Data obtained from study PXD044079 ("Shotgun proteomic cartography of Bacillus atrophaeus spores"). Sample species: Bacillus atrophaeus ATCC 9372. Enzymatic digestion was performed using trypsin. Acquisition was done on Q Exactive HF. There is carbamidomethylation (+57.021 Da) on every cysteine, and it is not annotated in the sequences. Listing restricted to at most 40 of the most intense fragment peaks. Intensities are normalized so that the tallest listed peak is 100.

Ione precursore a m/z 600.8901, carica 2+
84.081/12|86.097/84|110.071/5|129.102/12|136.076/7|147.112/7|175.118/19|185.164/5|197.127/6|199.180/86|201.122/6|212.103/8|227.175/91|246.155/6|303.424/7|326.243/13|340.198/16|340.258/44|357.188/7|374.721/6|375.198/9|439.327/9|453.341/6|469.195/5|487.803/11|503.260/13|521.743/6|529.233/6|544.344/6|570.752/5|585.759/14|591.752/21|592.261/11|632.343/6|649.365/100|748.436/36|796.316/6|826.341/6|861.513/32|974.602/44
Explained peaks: {"84.081": "imm. K-NH3", "86.097": "imm. L/I", "129.102": "y1-H2O", "136.076": "imm. Y", "147.112": "y1", "197.127": "internal-VP", "199.180": "a2", "212.103": "internal-PN", "227.175": "b2", "326.243": "internal-LLV", "340.198": "internal-PNK", "340.258": "b3", "374.721": "y6(2+)", "439.327": "internal-ILLV", "453.341": "b4", "487.803": "y8(2+)", "503.260": "internal-PNKY", "544.344": "y9(2+)", "632.343": "y5-NH3", "649.365": "y5", "748.436": "y6", "861.513": "y7", "974.602": "y8"}
Assignment: LILLVPNKYK
Estimated confidence: 0.99
Competing matches: none found
PTMs: none; Chemical formula: C59H101N13O13; Calculated monoisotopic mass: 1199.7642 Da; Backbone bonds with an ion: 6 of 9; From protein: Bacteriocin-associated integral membrane protein (BATR1942_20270, A0ABM5M486); Residues: 470-479; Taxon: Bacillus atrophaeus; Precursor neutral mass: 1199.766 Da; Order not shown by the fragments: P6-Y9